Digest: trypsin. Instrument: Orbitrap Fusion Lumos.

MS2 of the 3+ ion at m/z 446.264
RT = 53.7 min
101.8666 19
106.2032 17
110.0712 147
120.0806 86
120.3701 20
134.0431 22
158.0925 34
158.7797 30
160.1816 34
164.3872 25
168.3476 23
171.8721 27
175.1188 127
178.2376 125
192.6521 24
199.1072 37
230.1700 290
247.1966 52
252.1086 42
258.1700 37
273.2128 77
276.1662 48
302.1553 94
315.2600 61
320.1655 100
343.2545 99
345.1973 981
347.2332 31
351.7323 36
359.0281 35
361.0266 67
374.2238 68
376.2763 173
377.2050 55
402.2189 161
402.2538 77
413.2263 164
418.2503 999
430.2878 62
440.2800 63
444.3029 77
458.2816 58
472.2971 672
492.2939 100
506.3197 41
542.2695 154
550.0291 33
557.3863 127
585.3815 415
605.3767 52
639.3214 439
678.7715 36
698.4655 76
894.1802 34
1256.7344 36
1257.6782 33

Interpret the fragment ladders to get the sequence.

Precursor m/z = 446.264, charge = 3+, neutral mass = 1335.770 Da.

y ions: C-terminus first, starting mass water plus a proton (19.018):
y1 175.1188: +156.1010 = R
y2 276.1662: +101.0474 = T
y3 413.2263: +137.0601 = H
y4 542.2695: +129.0432 = E
y5 639.3214: +97.0519 = P
What is left from the last y ion to MH+: 697.46 = residues left unassigned

b ladder, starting at 1.007 for a proton, read from the N-terminus:
b1 343.2545: +342.2472 = L/I with the terminal +229.16
b2 472.2971: +129.0426 = E
b3 585.3815: +113.0844 = L/I
b4 698.4655: +113.0840 = L/I

Answer: the peptide is (+229.16)-LELLPEHTR, with calculated mass 1335.771 Da. The steps do not tell L from I, so the letters chosen there are not shown by the ladders.

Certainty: 0.99
Peak labels:
ion	m/z
y1	175.1188
y2	276.1662
y3	413.2263
y4	542.2695
y5	639.3214
y5++	320.1655
b1	343.2545
b2	472.2971
b3	585.3815
b4	698.4655
y1-NH3	158.0925
a1	315.2600
a2	444.3029
a3	557.3863
immonium H	110.0712
intact tag	230.1700